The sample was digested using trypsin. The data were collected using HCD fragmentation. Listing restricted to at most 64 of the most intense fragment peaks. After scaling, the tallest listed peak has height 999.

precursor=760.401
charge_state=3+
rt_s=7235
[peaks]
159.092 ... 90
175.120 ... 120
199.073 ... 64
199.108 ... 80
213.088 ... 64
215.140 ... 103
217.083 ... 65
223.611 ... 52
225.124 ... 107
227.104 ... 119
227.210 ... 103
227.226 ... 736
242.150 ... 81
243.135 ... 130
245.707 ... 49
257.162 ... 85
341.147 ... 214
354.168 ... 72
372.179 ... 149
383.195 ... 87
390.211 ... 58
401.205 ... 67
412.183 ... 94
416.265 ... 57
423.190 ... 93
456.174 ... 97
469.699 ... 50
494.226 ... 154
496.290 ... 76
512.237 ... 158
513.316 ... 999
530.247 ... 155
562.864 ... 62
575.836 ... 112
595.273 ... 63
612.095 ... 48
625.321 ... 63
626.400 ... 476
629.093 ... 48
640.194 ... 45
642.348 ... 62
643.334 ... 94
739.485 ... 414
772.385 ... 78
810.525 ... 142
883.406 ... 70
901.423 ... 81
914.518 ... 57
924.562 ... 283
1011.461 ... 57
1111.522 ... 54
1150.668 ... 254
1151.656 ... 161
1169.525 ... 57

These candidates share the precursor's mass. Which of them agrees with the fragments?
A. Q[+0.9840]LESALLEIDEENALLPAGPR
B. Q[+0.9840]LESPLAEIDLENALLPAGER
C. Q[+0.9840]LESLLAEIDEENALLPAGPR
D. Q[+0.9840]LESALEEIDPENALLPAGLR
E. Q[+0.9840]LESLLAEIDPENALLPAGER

Q[+0.9840]LESALEEIDPENALLPAGLR, labeled D.

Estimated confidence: 0.99
Assigned peaks: y1 = 175.120; ES-18 internal = 199.073; PE-28 internal = 199.108; DP internal = 213.088; a2 = 215.140; ES internal = 217.083; b2-18 = 225.124; PE internal = 227.104; AGL internal = 242.150; b2 = 243.135; y5^2+ = 257.162; PEN internal = 341.147; b3-18 = 354.168; b3 = 372.179; LESA internal = 401.205; PENA internal = 412.183; y4 = 416.265; DPEN internal = 456.174; y5-17 = 496.290; b5-18 = 512.237; y5 = 513.316; b5 = 530.247; y11^2+ = 575.836; b6-18 = 625.321; y6 = 626.400; b6 = 643.334; y7 = 739.485; b7 = 772.385; y8 = 810.525; b8-18 = 883.406; b8 = 901.423; y9 = 924.562; b10-18 = 1111.522; y11 = 1150.668